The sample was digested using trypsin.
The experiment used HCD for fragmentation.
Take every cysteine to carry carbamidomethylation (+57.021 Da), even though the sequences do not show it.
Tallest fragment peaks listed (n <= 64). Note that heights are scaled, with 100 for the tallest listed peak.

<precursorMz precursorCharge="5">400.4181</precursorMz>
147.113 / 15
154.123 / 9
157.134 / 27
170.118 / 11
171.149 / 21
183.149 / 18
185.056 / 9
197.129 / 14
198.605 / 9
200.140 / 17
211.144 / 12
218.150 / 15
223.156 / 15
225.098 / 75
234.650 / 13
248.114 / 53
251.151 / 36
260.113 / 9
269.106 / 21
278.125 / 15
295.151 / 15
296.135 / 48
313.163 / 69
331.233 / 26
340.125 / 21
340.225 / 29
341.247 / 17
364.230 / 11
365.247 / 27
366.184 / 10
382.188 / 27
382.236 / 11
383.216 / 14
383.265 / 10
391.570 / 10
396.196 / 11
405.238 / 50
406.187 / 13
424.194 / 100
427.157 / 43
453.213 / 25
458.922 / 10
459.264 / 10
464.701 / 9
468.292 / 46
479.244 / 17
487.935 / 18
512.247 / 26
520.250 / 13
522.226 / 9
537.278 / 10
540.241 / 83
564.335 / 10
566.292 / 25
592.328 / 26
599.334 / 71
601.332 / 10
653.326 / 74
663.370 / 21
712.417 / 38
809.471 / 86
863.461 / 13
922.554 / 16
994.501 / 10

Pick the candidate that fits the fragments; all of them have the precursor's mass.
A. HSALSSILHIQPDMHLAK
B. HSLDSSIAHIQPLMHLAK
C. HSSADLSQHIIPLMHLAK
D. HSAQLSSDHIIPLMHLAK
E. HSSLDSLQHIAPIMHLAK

HSAQLSSDHIIPLMHLAK (D).

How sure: almost certain
Fragment ions:
- 424.194: b4
- 809.471: y7
- 225.098: b2
- 599.334: y5
- 405.238: y7^2
- 296.135: b3
- 468.292: y4
- 427.157: int SSDH
- 712.417: y6
- 251.151: int HI
- 382.188: int LMH
- 331.233: y3
- 592.328: int PLMHL
- 340.125: int SDH
- 269.106: int MH
- 487.935: y13^3
- 183.149: int IP-CO
- 200.140: y2-H2O
- 479.244: int PLMH
- 922.554: y8
- 223.156: int HI-CO
- 147.113: y1
- 278.125: b3-H2O
- 218.150: y2
- 406.187: b4-H2O
- 234.650: y4^2
- 520.250: b5-NH3
- 211.144: int IP
- 396.196: a4
- 458.922: y12^3
- 537.278: b5
- 391.570: y10^3